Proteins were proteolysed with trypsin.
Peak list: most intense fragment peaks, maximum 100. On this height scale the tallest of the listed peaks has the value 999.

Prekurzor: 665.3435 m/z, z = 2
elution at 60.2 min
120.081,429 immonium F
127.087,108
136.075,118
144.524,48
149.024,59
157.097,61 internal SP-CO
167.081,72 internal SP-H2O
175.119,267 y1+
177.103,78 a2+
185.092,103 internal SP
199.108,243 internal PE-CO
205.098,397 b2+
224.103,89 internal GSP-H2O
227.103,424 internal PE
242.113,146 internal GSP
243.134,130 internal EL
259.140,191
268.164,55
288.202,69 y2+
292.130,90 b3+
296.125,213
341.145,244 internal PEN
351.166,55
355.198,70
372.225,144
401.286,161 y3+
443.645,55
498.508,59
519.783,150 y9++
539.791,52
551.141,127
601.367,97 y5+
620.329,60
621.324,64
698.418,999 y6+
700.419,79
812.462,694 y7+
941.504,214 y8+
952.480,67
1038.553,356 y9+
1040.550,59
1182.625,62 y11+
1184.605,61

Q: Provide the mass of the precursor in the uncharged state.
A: In daltons, 1328.672, from (m/z − 1.00728) × 2.

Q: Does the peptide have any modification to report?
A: No, nothing to report.

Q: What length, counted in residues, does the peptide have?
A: The peptide has 12 residues.

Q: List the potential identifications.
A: FGSPENPAELIR
Posterior probability: 0.99

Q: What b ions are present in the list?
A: b2 and b3.

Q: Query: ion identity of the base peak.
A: m/z 698.418 represents y6+, namely the last 6 residues (PAELIR), charge 1+.

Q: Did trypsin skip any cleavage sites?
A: Zero missed sites.

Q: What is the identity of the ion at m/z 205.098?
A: The identity of the m/z 205.098 peak is b2+: the first 2 residues (FG), charge 1+.